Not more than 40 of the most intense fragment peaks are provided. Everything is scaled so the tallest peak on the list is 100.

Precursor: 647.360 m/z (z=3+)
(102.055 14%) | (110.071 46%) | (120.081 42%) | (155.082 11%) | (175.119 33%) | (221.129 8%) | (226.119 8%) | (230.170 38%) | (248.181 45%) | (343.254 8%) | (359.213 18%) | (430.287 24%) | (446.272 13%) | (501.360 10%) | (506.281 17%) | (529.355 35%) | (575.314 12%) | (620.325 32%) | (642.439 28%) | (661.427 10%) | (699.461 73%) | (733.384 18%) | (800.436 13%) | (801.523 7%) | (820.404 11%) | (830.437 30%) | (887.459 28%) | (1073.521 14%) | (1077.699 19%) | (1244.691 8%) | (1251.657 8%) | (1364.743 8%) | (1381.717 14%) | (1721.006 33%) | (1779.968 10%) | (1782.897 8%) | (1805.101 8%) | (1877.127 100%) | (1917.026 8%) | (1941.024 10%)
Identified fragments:
m/z 102.06: E immonium
m/z 175.12: y1
m/z 226.12: GPA internal
m/z 230.17: whole tag
m/z 343.25: b1
m/z 430.29: b2
m/z 446.27: y4
m/z 501.36: a3
m/z 529.36: b3
m/z 575.31: y5
m/z 642.44: b4
m/z 699.46: b5
m/z 733.38: y7
m/z 830.44: y8
m/z 887.46: y9
m/z 1073.52: y11
Top candidate: (tmt)-LSVLGPAGEGPSAEVTAR
Probability correct: 0.99
Theoretical neutral mass: 1939.0577 Da
Bonds covered: 12 of 17
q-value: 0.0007
Protein match: Collagen alpha-1(VII) chain (COL7A1, Q02388)
Position in protein: 934-951
Protein's organism: Homo sapiens
Observed mass: 1939.058 Da
Stretches of unproven order: P6-A7, G8-E9, S12-A13, V15-A17

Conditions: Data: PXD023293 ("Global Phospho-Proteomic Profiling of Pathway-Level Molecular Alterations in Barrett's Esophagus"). The sample material stems from Homo sapiens. Biopsies lysed in 8 M urea, homogenized, reduced/alkylated, trypsin digested, TMT-11plex labelled and pooled; offline reverse-phase fractionation (discovery cohort); TiO2 phosphopeptide enrichment; Easy nLC 1200 nanoflow LC on Q Exactive HF-X, HCD; MaxQuant search. Recorded for this sample: material: esophageal biopsy; multiplexed: Barrett's esophagus, paired adjacent normal and non-Barrett's control biopsies. Digest: trypsin. The instrument used was Q Exactive HF-X. The software merged each recognised isotope cluster into one peak at charge 1.